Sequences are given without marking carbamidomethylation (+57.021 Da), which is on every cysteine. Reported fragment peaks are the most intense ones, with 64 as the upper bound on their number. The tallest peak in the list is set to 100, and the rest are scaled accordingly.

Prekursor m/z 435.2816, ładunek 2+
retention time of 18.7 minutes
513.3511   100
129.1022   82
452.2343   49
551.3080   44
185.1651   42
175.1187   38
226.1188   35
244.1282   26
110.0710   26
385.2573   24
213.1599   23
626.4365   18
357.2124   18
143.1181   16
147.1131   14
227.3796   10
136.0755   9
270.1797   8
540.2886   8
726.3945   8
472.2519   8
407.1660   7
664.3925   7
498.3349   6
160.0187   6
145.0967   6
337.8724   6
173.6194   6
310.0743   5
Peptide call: DKIPIRK
Match confidence: moderate, 80%
Next best: n/a
Labelled peaks: 147.1131 (y1) | 513.3511 (y4) | 626.4365 (y5) | 244.1282 (b2) | 357.2124 (b3) | 129.1022 (y1-H2O) | 226.1188 (b2-H2O)

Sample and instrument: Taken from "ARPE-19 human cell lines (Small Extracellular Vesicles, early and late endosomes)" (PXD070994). Organism(s): Homo sapiens. Conditions of this sample: strain: ARPE-19; material: late endosomes; genotype: wild type. The proteins underwent trypsin digestion. The mass spectrometer was Q Exactive HF.